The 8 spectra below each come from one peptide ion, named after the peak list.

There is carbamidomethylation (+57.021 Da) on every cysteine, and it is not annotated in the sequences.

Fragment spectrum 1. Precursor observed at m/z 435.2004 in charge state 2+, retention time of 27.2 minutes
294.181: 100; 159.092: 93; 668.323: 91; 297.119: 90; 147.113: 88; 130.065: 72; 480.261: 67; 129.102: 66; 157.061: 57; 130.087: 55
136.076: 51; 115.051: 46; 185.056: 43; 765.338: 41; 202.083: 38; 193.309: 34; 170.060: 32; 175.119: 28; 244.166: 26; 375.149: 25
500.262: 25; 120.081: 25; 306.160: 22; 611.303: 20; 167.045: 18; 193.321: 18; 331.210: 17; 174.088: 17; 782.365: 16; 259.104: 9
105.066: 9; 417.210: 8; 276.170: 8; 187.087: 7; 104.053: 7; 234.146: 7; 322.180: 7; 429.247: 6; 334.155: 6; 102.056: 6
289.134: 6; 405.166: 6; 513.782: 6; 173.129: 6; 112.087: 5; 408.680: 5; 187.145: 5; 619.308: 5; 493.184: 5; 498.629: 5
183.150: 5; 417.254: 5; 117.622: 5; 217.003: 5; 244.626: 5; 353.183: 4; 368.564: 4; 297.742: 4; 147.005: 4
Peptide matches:
  SNGMWFK - near certain
Chemical formula: C40H56N10O10S | Calculated monoisotopic mass: 868.3902 Da
Peak identities:
294.181: 100 [y2]; 159.092: 93 [W immonium]; 668.323: 91 [y5]; 297.119: 90 [none]; 147.113: 88 [y1]; 130.065: 72 [none]; 480.261: 67 [y3]; 129.102: 66 [y1-18]; 157.061: 57 [none]; 130.087: 55 [y1-17]
136.076: 51 [none]; 115.051: 46 [none]; 185.056: 43 [b2-17]; 765.338: 41 [y6-17]; 202.083: 38 [b2]; 193.309: 34 [none]; 170.060: 32 [none]; 175.119: 28 [none]; 244.166: 26 [none]; 375.149: 25 [internal-GMW]
500.262: 25 [none]; 120.081: 25 [F immonium]; 306.160: 22 [internal-WF-28]; 611.303: 20 [y4]; 167.045: 18 [none]; 193.321: 18 [none]; 331.210: 17 [none]; 174.088: 17 [a2]; 782.365: 16 [y6]; 259.104: 9 [b3]
105.066: 9 [none]; 417.210: 8 [none]; 276.170: 8 [y2-18]; 187.087: 7 [none]; 104.053: 7 [M immonium]; 234.146: 7 [none]; 322.180: 7 [none]; 429.247: 6 [none]; 334.155: 6 [internal-WF]; 102.056: 6 [none]
289.134: 6 [none]; 405.166: 6 [none]; 513.782: 6 [none]; 173.129: 6 [none]; 112.087: 5 [none]; 408.680: 5 [none]; 187.145: 5 [none]; 619.308: 5 [none]; 493.184: 5 [none]; 498.629: 5 [none]
183.150: 5 [none]; 417.254: 5 [none]; 117.622: 5 [none]; 217.003: 5 [none]; 244.626: 5 [none]; 353.183: 4 [none]; 368.564: 4 [none]; 297.742: 4 [none]; 147.005: 4 [none]

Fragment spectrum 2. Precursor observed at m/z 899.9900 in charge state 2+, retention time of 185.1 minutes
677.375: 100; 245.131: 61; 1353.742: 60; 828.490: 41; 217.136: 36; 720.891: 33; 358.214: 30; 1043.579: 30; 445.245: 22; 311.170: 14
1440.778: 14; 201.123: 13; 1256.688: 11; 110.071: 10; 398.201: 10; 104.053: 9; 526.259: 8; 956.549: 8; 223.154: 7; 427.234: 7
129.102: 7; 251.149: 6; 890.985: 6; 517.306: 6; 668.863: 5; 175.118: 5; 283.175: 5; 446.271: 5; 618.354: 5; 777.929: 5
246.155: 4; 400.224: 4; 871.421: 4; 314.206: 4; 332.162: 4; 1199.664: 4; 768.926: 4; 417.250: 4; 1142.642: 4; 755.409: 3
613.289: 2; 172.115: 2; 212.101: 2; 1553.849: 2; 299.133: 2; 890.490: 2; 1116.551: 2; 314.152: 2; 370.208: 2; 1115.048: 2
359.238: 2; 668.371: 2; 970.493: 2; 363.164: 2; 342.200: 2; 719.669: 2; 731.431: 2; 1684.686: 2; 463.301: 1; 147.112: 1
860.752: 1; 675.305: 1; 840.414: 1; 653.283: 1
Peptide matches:
  MLLSPGGVSQPLTASLAR isolated at M+1 - very likely
Chemical formula: C78H136N22O24S | Calculated monoisotopic mass: 1796.9819 Da
Peak identities:
677.375: 100 [y14^2]; 245.131: 61 [b2]; 1353.742: 60 [y14]; 828.490: 41 [y8]; 217.136: 36 [a2]; 720.891: 33 [y15^2]; 358.214: 30 [b3]; 1043.579: 30 [y10]; 445.245: 22 [b4]; 311.170: 14 [internal-PGGV]
1440.778: 14 [y15]; 201.123: 13 [internal-LS]; 1256.688: 11 [y13]; 110.071: 10 [none]; 398.201: 10 [internal-PGGVS]; 104.053: 9 [M immonium]; 526.259: 8 [internal-PGGVSQ]; 956.549: 8 [y9]; 223.154: 7 [none]; 427.234: 7 [b4-18]
129.102: 7 [none]; 251.149: 6 [none]; 890.985: 6 [parent-17^2]; 517.306: 6 [y5]; 668.863: 5 [y14-17^2]; 175.118: 5 [y1]; 283.175: 5 [none]; 446.271: 5 [y4]; 618.354: 5 [y6]; 777.929: 5 [none]
246.155: 4 [y2]; 400.224: 4 [none]; 871.421: 4 [none]; 314.206: 4 [internal-LLS]; 332.162: 4 [none]; 1199.664: 4 [y12]; 768.926: 4 [y16-17^2]; 417.250: 4 [a4]; 1142.642: 4 [y11]; 755.409: 3 [b8]
613.289: 2 [none]; 172.115: 2 [none]; 212.101: 2 [internal-PGG]; 1553.849: 2 [y16]; 299.133: 2 [internal-SPGG]; 890.490: 2 [parent-18^2]; 1116.551: 2 [none]; 314.152: 2 [none]; 370.208: 2 [none]; 1115.048: 2 [none]
359.238: 2 [y3]; 668.371: 2 [y14-18^2]; 970.493: 2 [b10]; 363.164: 2 [none]; 342.200: 2 [none]; 719.669: 2 [none]; 731.431: 2 [y7]; 1684.686: 2 [none]; 463.301: 1 [none]; 147.112: 1 [none]
860.752: 1 [none]; 675.305: 1 [none]; 840.414: 1 [none]; 653.283: 1 [none]

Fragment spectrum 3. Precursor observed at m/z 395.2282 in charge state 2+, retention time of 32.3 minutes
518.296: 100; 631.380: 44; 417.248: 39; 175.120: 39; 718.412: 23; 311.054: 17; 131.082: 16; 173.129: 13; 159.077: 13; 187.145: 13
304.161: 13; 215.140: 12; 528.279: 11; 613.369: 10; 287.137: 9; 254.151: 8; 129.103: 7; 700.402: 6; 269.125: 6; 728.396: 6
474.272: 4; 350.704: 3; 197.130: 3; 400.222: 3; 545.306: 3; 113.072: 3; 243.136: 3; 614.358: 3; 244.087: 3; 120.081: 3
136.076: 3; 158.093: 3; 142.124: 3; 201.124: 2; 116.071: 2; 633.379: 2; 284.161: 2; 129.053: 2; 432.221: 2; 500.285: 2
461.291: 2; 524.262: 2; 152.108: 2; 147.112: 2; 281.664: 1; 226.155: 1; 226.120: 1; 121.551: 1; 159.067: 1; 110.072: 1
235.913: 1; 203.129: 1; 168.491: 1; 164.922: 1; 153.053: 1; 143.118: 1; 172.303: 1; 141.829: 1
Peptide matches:
  ASLTLER - near certain
Chemical formula: C33H60N10O12 | Calculated monoisotopic mass: 788.4392 Da
Peak identities:
518.296: 100 [y4]; 631.380: 44 [y5]; 417.248: 39 [y3]; 175.120: 39 [y1]; 718.412: 23 [y6]; 311.054: 17 [none]; 131.082: 16 [a2]; 173.129: 13 [internal-SL-28]; 159.077: 13 [b2]; 187.145: 13 [internal-LT-28]
304.161: 13 [y2]; 215.140: 12 [internal-LT]; 528.279: 11 [none]; 613.369: 10 [y5-18]; 287.137: 9 [y2-17]; 254.151: 8 [b3-18]; 129.103: 7 [none]; 700.402: 6 [y6-18]; 269.125: 6 [none]; 728.396: 6 [none]
474.272: 4 [none]; 350.704: 3 [y6-18^2]; 197.130: 3 [internal-LT-18]; 400.222: 3 [y3-17]; 545.306: 3 [none]; 113.072: 3 [none]; 243.136: 3 [internal-LE]; 614.358: 3 [y5-17]; 244.087: 3 [none]; 120.081: 3 [none]
136.076: 3 [none]; 158.093: 3 [y1-17]; 142.124: 3 [none]; 201.124: 2 [internal-SL]; 116.071: 2 [none]; 633.379: 2 [none]; 284.161: 2 [none]; 129.053: 2 [none]; 432.221: 2 [none]; 500.285: 2 [y4-18]
461.291: 2 [none]; 524.262: 2 [none]; 152.108: 2 [none]; 147.112: 2 [none]; 281.664: 1 [none]; 226.155: 1 [none]; 226.120: 1 [none]; 121.551: 1 [none]; 159.067: 1 [none]; 110.072: 1 [none]
235.913: 1 [none]; 203.129: 1 [none]; 168.491: 1 [none]; 164.922: 1 [none]; 153.053: 1 [none]; 143.118: 1 [none]; 172.303: 1 [none]; 141.829: 1 [none]

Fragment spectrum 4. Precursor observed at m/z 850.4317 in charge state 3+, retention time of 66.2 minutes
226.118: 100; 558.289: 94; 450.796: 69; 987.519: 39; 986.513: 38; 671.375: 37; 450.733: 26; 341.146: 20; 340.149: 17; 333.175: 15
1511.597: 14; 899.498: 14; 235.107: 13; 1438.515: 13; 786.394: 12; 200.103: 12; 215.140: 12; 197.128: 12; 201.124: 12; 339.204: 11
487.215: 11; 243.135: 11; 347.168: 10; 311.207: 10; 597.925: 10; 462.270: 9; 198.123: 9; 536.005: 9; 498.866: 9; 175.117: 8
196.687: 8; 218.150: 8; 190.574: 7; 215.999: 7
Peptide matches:
  ELDFMSFLEPQIISIDLPQDAK - very likely
Chemical formula: C116H181N25O37S | Calculated monoisotopic mass: 2548.2771 Da
Peak identities:
226.118: 100 [none]; 558.289: 94 [y5]; 450.796: 69 [none]; 987.519: 39 [y9 13C]; 986.513: 38 [y9]; 671.375: 37 [y6]; 450.733: 26 [none]; 341.146: 20 [internal-PQD]; 340.149: 17 [b3-18]; 333.175: 15 [y3]
1511.597: 14 [none]; 899.498: 14 [y8]; 235.107: 13 [none]; 1438.515: 13 [none]; 786.394: 12 [y7]; 200.103: 12 [none]; 215.140: 12 [a2]; 197.128: 12 [none]; 201.124: 12 [y2-17]; 339.204: 11 [internal-PQI]
487.215: 11 [b4-18]; 243.135: 11 [b2]; 347.168: 10 [none]; 311.207: 10 [none]; 597.925: 10 [none]; 462.270: 9 [none]; 198.123: 9 [none]; 536.005: 9 [none]; 498.866: 9 [none]; 175.117: 8 [none]
196.687: 8 [none]; 218.150: 8 [y2]; 190.574: 7 [none]; 215.999: 7 [none]

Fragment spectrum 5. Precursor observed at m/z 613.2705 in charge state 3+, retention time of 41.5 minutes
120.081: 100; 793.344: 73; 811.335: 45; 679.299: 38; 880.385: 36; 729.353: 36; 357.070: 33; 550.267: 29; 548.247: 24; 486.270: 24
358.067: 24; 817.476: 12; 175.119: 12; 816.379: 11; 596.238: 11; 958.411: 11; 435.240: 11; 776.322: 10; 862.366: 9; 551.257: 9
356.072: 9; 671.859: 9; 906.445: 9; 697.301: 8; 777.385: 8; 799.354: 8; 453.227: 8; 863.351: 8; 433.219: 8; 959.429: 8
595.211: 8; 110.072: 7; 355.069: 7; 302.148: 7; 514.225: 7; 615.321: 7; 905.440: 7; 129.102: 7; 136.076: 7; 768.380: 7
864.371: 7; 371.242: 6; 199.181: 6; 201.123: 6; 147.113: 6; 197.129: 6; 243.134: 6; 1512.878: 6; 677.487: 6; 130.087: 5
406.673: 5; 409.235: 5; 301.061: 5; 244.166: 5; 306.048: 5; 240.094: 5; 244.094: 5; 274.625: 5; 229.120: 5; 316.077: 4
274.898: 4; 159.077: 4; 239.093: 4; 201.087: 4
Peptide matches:
  EAIHDMNFSNEDM[+15.9949]IR - near certain
Chemical formula: C75H116N22O28S2 | Calculated monoisotopic mass: 1836.7771 Da
Peak identities:
120.081: 100 [F immonium]; 793.344: 73 [y6]; 811.335: 45 [b7]; 679.299: 38 [y5]; 880.385: 36 [y7]; 729.353: 36 [y6-64]; 357.070: 33 [none]; 550.267: 29 [y4]; 548.247: 24 [b5-18]; 486.270: 24 [y4-64]
358.067: 24 [none]; 817.476: 12 [none]; 175.119: 12 [y1]; 816.379: 11 [none]; 596.238: 11 [none]; 958.411: 11 [b8]; 435.240: 11 [y3]; 776.322: 10 [y6-17]; 862.366: 9 [y7-18]; 551.257: 9 [none]
356.072: 9 [none]; 671.859: 9 [none]; 906.445: 9 [none]; 697.301: 8 [b6]; 777.385: 8 [none]; 799.354: 8 [none]; 453.227: 8 [none]; 863.351: 8 [y7-17]; 433.219: 8 [b4-18]; 959.429: 8 [none]
595.211: 8 [none]; 110.072: 7 [H immonium]; 355.069: 7 [none]; 302.148: 7 [none]; 514.225: 7 [y8^2]; 615.321: 7 [none]; 905.440: 7 [none]; 129.102: 7 [none]; 136.076: 7 [none]; 768.380: 7 [none]
864.371: 7 [none]; 371.242: 6 [y3-64]; 199.181: 6 [none]; 201.123: 6 [none]; 147.113: 6 [none]; 197.129: 6 [none]; 243.134: 6 [none]; 1512.878: 6 [none]; 677.487: 6 [none]; 130.087: 5 [none]
406.673: 5 [none]; 409.235: 5 [none]; 301.061: 5 [none]; 244.166: 5 [none]; 306.048: 5 [none]; 240.094: 5 [none]; 244.094: 5 [internal-NE]; 274.625: 5 [b5-18^2]; 229.120: 5 [none]; 316.077: 4 [none]
274.898: 4 [none]; 159.077: 4 [none]; 239.093: 4 [none]; 201.087: 4 [b2]

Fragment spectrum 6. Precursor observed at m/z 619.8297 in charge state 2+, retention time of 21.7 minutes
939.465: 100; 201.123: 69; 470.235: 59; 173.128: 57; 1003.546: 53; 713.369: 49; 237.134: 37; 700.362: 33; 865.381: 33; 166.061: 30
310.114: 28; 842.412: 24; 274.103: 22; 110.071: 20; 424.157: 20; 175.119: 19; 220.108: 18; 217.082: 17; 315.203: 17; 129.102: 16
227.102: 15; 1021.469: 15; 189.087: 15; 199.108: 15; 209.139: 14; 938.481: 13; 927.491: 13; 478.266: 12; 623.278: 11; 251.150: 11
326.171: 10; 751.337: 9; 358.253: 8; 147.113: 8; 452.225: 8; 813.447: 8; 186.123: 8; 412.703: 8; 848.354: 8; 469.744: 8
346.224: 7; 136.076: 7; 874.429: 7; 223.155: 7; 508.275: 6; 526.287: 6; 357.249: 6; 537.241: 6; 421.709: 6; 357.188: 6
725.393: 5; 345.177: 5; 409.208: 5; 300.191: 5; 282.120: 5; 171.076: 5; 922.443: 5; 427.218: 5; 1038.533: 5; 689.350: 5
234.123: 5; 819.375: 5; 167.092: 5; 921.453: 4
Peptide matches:
  SIVPQ[+0.9840]GGSHSLR - very likely
Chemical formula: C52H87N17O18 | Calculated monoisotopic mass: 1237.6415 Da
Peak identities:
939.465: 100 [y9]; 201.123: 69 [b2]; 470.235: 59 [y9^2]; 173.128: 57 [a2]; 1003.546: 53 [none]; 713.369: 49 [y7]; 237.134: 37 [none]; 700.362: 33 [none]; 865.381: 33 [none]; 166.061: 30 [none]
310.114: 28 [none]; 842.412: 24 [y8]; 274.103: 22 [none]; 110.071: 20 [H immonium]; 424.157: 20 [none]; 175.119: 19 [y1]; 220.108: 18 [none]; 217.082: 17 [none]; 315.203: 17 [none]; 129.102: 16 [none]
227.102: 15 [internal-PQ[+0.9840]]; 1021.469: 15 [none]; 189.087: 15 [none]; 199.108: 15 [internal-PQ[+0.9840]-28]; 209.139: 14 [none]; 938.481: 13 [none]; 927.491: 13 [none]; 478.266: 12 [none]; 623.278: 11 [none]; 251.150: 11 [none]
326.171: 10 [internal-VPQ[+0.9840]]; 751.337: 9 [none]; 358.253: 8 [none]; 147.113: 8 [none]; 452.225: 8 [none]; 813.447: 8 [none]; 186.123: 8 [none]; 412.703: 8 [y8-18^2]; 848.354: 8 [none]; 469.744: 8 [none]
346.224: 7 [none]; 136.076: 7 [none]; 874.429: 7 [none]; 223.155: 7 [none]; 508.275: 6 [b5-18]; 526.287: 6 [b5]; 357.249: 6 [none]; 537.241: 6 [none]; 421.709: 6 [y8^2]; 357.188: 6 [y7^2]
725.393: 5 [none]; 345.177: 5 [none]; 409.208: 5 [none]; 300.191: 5 [b3]; 282.120: 5 [internal-GSH]; 171.076: 5 [none]; 922.443: 5 [y9-17]; 427.218: 5 [none]; 1038.533: 5 [y10]; 689.350: 5 [none]
234.123: 5 [none]; 819.375: 5 [none]; 167.092: 5 [none]; 921.453: 4 [y9-18]

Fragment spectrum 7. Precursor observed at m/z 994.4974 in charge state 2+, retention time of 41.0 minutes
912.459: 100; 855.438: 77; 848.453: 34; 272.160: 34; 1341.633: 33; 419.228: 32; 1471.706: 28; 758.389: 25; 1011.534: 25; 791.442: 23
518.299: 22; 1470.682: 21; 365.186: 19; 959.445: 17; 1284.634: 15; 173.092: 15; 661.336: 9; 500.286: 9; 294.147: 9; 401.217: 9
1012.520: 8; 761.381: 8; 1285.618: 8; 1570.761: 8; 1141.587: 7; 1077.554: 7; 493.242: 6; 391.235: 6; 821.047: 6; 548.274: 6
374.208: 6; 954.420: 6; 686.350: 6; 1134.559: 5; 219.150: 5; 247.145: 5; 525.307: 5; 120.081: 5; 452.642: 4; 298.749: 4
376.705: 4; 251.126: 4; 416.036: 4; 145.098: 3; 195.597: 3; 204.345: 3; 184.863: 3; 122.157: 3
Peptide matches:
  TAVFVEGGSEVGPPPAQAM[+15.9949]K - near certain
Chemical formula: C87H138N22O29S | Calculated monoisotopic mass: 1986.9721 Da
Peak identities:
912.459: 100 [y9]; 855.438: 77 [y8]; 848.453: 34 [none]; 272.160: 34 [b3]; 1341.633: 33 [y14]; 419.228: 32 [b4]; 1471.706: 28 [none]; 758.389: 25 [y7]; 1011.534: 25 [y10]; 791.442: 23 [y8-64]
518.299: 22 [b5]; 1470.682: 21 [y15]; 365.186: 19 [y3]; 959.445: 17 [b10-18]; 1284.634: 15 [y13]; 173.092: 15 [b2]; 661.336: 9 [y6]; 500.286: 9 [b5-18]; 294.147: 9 [y2]; 401.217: 9 [b4-18]
1012.520: 8 [none]; 761.381: 8 [b8]; 1285.618: 8 [none]; 1570.761: 8 [none]; 1141.587: 7 [none]; 1077.554: 7 [none]; 493.242: 6 [y4]; 391.235: 6 [a4]; 821.047: 6 [none]; 548.274: 6 [none]
374.208: 6 [none]; 954.420: 6 [none]; 686.350: 6 [b7-18]; 1134.559: 5 [none]; 219.150: 5 [internal-VF-28]; 247.145: 5 [internal-VF]; 525.307: 5 [none]; 120.081: 5 [F immonium]; 452.642: 4 [none]; 298.749: 4 [none]
376.705: 4 [none]; 251.126: 4 [none]; 416.036: 4 [none]; 145.098: 3 [a2]; 195.597: 3 [none]; 204.345: 3 [none]; 184.863: 3 [none]; 122.157: 3 [none]

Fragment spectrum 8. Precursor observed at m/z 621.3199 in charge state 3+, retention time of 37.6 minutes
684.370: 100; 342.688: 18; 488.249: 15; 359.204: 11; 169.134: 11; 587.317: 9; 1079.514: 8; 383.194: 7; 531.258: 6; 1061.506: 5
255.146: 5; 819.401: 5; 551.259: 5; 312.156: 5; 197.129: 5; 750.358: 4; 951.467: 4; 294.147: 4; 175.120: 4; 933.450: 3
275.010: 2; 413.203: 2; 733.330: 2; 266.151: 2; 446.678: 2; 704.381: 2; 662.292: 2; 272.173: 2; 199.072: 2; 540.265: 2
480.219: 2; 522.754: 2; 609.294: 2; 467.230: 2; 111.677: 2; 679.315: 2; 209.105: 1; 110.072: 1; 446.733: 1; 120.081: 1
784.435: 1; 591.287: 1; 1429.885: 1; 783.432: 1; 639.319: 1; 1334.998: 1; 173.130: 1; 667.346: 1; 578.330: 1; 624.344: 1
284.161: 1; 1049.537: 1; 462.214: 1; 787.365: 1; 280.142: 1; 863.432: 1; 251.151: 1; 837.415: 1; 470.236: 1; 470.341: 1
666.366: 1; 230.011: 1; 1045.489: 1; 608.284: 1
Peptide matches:
  Q[+0.9840]SIAAHLDNQVPVESPR - near certain
Chemical formula: C79H128N24O28 | Calculated monoisotopic mass: 1860.9330 Da
Peak identities:
684.370: 100 [y6]; 342.688: 18 [y6^2]; 488.249: 15 [y4]; 359.204: 11 [y3]; 169.134: 11 [internal-VP-28]; 587.317: 9 [y5]; 1079.514: 8 [b10]; 383.194: 7 [b4-18]; 531.258: 6 [b10-18^2]; 1061.506: 5 [b10-18]
255.146: 5 [y2-17]; 819.401: 5 [b8-18]; 551.259: 5 [none]; 312.156: 5 [b3-18]; 197.129: 5 [internal-VP]; 750.358: 4 [none]; 951.467: 4 [b9]; 294.147: 4 [none]; 175.120: 4 [y1]; 933.450: 3 [b9-18]
275.010: 2 [none]; 413.203: 2 [internal-PVES]; 733.330: 2 [none]; 266.151: 2 [none]; 446.678: 2 [none]; 704.381: 2 [b7-18]; 662.292: 2 [none]; 272.173: 2 [y2]; 199.072: 2 [b2-18]; 540.265: 2 [b10^2]
480.219: 2 [internal-HLDN]; 522.754: 2 [none]; 609.294: 2 [b6]; 467.230: 2 [b9-18^2]; 111.677: 2 [none]; 679.315: 2 [none]; 209.105: 1 [internal-AH]; 110.072: 1 [H immonium]; 446.733: 1 [none]; 120.081: 1 [none]
784.435: 1 [y7 13C]; 591.287: 1 [b6-18]; 1429.885: 1 [none]; 783.432: 1 [y7]; 639.319: 1 [none]; 1334.998: 1 [none]; 173.130: 1 [none]; 667.346: 1 [y6-17]; 578.330: 1 [none]; 624.344: 1 [none]
284.161: 1 [none]; 1049.537: 1 [none]; 462.214: 1 [none]; 787.365: 1 [none]; 280.142: 1 [internal-AAH]; 863.432: 1 [none]; 251.151: 1 [internal-HL]; 837.415: 1 [b8]; 470.236: 1 [y4-18]; 470.341: 1 [none]
666.366: 1 [y6-18]; 230.011: 1 [none]; 1045.489: 1 [none]; 608.284: 1 [none]

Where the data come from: Sample organism: Homo sapiens. Protein cleavage by trypsin. MS/MS fragmentation: HCD.